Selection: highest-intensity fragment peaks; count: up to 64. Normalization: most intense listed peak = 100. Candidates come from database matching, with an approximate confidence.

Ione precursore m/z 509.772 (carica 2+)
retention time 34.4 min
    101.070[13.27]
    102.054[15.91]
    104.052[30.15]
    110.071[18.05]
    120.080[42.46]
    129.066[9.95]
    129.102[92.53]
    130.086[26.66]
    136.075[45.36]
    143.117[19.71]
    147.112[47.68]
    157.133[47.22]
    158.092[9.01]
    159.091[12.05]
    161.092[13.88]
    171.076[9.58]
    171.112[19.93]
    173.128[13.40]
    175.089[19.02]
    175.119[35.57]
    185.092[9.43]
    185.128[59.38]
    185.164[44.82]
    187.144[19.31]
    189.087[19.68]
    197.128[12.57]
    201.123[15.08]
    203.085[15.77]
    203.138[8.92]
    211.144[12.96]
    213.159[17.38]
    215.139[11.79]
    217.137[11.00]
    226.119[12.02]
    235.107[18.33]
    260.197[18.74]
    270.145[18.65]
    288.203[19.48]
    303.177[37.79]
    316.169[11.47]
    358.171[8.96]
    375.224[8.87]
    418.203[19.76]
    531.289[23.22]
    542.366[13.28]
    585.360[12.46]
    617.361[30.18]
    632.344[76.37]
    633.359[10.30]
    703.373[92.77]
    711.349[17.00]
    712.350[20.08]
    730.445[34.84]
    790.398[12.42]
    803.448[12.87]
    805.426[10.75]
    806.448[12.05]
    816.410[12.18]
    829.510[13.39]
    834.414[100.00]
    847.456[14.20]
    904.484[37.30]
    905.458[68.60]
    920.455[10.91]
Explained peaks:
y1 +R: 175.119
y3 +AG: 303.177
y4 +D: 418.203
y5 +L: 531.289
y6 +T: 632.344
y7 +A: 703.373
y8 +M: 834.414
y9 +A: 905.458
b2 +IA: 185.128
b3 +M: 316.169
y1-17: 158.092
y8-18: 816.410
a2: 157.133
immonium M: 104.052
Likeliest peptide: IAMATLDAGR, probability 0.99
Mods: none; Formula: C42H75N13O14S; Calculated monoisotopic mass: 1017.5277 Da; Explained intensity: 39%; Bonds covered: 8 of 9; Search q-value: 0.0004; Precursor neutral mass: 1017.529 Da; Stretches of unproven order: A8-G9

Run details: Conditions of this sample: organism: Meandrina meandrites; material: coral nubbin (tissue with skeleton). The protease here was trypsin. Spectrometer: Orbitrap Fusion Lumos.